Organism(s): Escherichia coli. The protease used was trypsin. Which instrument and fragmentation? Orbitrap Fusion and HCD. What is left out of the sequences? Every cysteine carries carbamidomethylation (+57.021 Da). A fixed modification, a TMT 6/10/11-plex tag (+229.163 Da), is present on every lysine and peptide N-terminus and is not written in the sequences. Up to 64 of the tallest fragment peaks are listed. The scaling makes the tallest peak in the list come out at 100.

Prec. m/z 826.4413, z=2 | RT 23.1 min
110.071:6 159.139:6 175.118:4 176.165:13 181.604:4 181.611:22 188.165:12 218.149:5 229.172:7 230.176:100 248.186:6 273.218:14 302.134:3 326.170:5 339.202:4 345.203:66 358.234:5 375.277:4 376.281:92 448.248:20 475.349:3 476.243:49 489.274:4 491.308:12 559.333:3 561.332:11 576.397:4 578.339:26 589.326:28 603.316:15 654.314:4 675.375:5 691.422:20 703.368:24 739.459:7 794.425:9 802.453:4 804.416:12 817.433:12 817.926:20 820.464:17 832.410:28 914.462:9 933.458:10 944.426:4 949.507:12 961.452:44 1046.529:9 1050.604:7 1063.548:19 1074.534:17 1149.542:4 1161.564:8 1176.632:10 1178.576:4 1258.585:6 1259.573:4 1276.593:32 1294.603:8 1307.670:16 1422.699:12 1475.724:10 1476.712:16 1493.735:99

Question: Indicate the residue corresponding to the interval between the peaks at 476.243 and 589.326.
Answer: Between the peaks lies a gap of 113.083, matching leucine or isoleucine (L/I), for which the residue mass is 113.084.

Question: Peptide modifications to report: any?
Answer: No, none to report.

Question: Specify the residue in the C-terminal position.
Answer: K = lysine.

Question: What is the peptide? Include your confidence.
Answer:
* DMLNEELSDK (confidence 99%)

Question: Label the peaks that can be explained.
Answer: 376.281 = y1, 491.308 = y2, 578.339 = y3, 691.422 = y4, 820.464 = y5, 949.507 = y6, 1063.548 = y7, 1176.632 = y8, 1307.670 = y9, 345.203 = b1, 476.243 = b2, 589.326 = b3, 703.368 = b4, 832.410 = b5, 961.452 = b6, 1074.534 = b7, 1161.564 = b8, 1276.593 = b9, 802.453 = y5-H2O, 1046.529 = y7-NH3, 944.426 = b6-NH3, 1258.585 = b9-H2O, 1259.573 = b9-NH3, 448.248 = a2, 561.332 = a3, 675.375 = a4, 804.416 = a5, 933.458 = a6, 817.433 = prec-H2O^2, 817.926 = prec-NH3^2

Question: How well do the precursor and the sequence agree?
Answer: The error is +8.5 ppm, given a calculated m/z of 826.4343.

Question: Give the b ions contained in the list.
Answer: b1, b2, b3, b4, b5, b6, b7, b8 and b9.

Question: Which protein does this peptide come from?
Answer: Chaperone protein ClpB (clpB, P63285), residues 442 to 451.